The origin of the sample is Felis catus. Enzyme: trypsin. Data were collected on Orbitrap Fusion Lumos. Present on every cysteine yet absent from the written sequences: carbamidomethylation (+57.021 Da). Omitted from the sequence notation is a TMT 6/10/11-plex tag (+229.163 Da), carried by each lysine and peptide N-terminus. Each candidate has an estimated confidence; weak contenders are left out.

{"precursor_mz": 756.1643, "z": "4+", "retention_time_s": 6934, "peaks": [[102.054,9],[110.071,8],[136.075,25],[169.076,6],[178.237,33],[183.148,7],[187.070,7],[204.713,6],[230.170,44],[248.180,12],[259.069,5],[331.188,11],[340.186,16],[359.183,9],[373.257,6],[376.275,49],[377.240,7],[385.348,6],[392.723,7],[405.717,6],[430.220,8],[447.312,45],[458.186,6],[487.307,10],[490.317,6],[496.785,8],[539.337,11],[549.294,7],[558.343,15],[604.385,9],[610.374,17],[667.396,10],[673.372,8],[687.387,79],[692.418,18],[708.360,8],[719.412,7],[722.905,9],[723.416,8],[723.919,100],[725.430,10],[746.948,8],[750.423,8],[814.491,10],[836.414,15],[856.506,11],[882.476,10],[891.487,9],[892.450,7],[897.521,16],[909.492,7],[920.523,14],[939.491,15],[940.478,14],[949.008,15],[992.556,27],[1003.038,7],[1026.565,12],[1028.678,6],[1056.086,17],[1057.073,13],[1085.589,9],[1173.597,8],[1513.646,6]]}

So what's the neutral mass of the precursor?
It comes to 3020.628 Da, via (m/z − 1.00728) × 4.

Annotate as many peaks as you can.
y1 376.275
y2 447.312
y3 610.374
y4 667.396
y7 909.492
y13++ 891.487
y14++ 949.008
b3 487.307
b4 558.343
b5 687.387
b7 897.521
b8 1026.565
b13++ 920.523
b15++ 992.556
b16++ 1057.073
b17++ 1085.589
int(GE) 187.070
int(EPL) 340.186
immonium E 102.054
immonium Y 136.075
tag ion 230.170

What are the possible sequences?
SLGAEPLEVDLKESGEGQGGYAK
Confidence: almost certain
Alternatives: -

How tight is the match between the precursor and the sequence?
The expected m/z is 756.1641, making the error +0.2 ppm.

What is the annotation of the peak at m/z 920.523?
Peak m/z 920.523 -> b13++: the first 13 residues (SLGAEPLEVDLKE), charge 2+.

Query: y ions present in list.
y1, y2, y3, y4, y7, y13 and y14.

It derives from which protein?
proton-translocating NAD(P)(+) transhydrogenase (NNT, A0ABI7ZK95), residues 270 to 292.